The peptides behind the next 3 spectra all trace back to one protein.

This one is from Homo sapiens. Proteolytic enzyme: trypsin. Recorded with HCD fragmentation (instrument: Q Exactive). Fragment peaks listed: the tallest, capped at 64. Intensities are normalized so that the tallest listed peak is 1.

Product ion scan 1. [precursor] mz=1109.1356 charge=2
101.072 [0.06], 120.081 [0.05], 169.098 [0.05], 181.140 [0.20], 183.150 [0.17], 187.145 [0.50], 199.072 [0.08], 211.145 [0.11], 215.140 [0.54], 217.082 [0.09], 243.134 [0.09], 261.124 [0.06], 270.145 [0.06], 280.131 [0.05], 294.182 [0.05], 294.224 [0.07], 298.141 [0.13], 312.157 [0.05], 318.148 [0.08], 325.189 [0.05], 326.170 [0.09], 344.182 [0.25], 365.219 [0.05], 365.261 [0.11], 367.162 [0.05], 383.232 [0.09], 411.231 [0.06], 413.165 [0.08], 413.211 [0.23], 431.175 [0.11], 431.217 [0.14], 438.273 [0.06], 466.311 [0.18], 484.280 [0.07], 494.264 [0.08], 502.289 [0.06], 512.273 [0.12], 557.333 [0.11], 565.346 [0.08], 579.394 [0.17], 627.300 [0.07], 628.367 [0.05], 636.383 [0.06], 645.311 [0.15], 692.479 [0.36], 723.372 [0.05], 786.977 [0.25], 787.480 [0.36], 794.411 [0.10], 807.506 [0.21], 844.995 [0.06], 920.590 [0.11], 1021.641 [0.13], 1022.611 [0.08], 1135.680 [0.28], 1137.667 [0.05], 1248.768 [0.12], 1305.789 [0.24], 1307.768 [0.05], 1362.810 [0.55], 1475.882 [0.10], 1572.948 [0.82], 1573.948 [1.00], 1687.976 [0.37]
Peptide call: TLESVDPLGGLNTIDILTAIR(+6.02) [0.90]
Interpreted peaks: y(1) +R(+6.02) 181.140, y(2) +I 294.224, y(3) +A 365.261, y(4) +T 466.311, y(5) +L 579.394, y(6) +I 692.479, y(7) +D 807.506, y(8) +I 920.590, y(9) +T 1021.641, y(10) +N 1135.680, y(11) +L 1248.768, y(12) +G 1305.789, y(13) +G 1362.810, y(14) +L 1475.882, y(15) +P 1572.948, y(15)^2 786.977, y(16) +D 1687.976, b(2) +TL 215.140, b(3) +E 344.182, b(4) +S 431.217, b(6) +VD 645.311, b(3)-18 326.170, b(5)-18 512.273, b(6)-18 627.300, a(2) 187.145, PL-28 internal 183.150, ES-18 internal 199.072, PL internal 211.145, ES internal 217.082, LE internal 243.134, VDP internal 312.157, PLGG internal 325.189, PLGGL internal 438.273, y(15)^2 M+1 787.480, y(15) M+1 1573.948

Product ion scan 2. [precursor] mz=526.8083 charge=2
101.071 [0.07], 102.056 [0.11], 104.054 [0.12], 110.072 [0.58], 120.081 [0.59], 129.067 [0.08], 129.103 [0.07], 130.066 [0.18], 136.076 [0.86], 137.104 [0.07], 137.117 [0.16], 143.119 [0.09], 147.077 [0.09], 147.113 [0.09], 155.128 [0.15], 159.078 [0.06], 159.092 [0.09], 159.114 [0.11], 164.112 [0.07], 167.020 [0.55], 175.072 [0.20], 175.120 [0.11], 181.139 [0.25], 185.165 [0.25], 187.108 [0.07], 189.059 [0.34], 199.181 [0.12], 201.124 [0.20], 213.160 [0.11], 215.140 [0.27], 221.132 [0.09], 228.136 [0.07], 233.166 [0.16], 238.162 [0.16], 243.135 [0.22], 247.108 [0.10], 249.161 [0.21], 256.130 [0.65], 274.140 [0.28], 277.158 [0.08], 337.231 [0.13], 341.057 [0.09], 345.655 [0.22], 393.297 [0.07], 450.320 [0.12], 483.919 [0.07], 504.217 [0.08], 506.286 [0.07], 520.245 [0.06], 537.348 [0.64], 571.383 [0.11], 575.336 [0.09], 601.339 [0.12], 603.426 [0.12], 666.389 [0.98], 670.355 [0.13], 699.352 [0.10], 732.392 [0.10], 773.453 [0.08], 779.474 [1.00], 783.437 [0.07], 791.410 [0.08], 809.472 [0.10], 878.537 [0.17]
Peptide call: SSVLESLVGR(+6.02) [0.99]
Interpreted peaks: y(1) +R(+6.02) 181.139, y(2) +G 238.162, y(3) +V 337.231, y(4) +L 450.320, y(5) +S 537.348, y(6) +E 666.389, y(7) +L 779.474, y(8) +V 878.537, b(2) +SS 175.072, b(3) +V 274.140, y(1)-17 164.112, y(2)-17 221.132, b(3)-18 256.130, a(2) 147.077, Imm-E 102.056

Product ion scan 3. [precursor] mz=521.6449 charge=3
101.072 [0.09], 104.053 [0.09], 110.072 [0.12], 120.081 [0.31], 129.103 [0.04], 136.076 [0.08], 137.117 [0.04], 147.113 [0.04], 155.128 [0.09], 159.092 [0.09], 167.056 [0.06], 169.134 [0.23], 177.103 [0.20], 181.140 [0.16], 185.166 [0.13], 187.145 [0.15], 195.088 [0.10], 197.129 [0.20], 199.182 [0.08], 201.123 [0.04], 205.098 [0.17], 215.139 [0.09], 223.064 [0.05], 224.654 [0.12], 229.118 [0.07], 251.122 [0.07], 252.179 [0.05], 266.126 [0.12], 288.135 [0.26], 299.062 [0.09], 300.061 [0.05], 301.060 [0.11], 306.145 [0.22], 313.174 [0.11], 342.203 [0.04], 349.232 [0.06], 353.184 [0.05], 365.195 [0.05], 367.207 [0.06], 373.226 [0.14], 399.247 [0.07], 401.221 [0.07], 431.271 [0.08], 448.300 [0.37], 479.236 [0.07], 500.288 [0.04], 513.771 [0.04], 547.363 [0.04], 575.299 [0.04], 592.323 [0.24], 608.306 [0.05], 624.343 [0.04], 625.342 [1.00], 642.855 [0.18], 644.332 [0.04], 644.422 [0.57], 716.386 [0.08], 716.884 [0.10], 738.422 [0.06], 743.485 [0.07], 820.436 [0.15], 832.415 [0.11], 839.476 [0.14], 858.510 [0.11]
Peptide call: GHAVNLLDVPVPVAR(+6.02) [0.99]
Interpreted peaks: y(1) +R(+6.02) 181.140, y(2) +A 252.179, y(4) +PV 448.300, y(4)^2 224.654, y(5) +V 547.363, y(6) +P 644.422, y(7) +V 743.485, y(8) +D 858.510, b(2) +GH 195.088, b(3) +A 266.126, b(4) +V 365.195, b(5) +N 479.236, b(6) +L 592.323, b(8) +LD 820.436, y(4)-17 431.271, b(6)-17 575.299, LLD internal 342.203, Imm-H 110.072

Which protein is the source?
Dynamin-1-like protein (DNM1L, O00429).

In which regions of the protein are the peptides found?
SSVLESLVGR (39-48), TLESVDPLGGLNTIDILTAIR (377-397), GHAVNLLDVPVPVAR (620-634).

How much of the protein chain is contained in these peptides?
6% coverage, from 46 of 736 residues.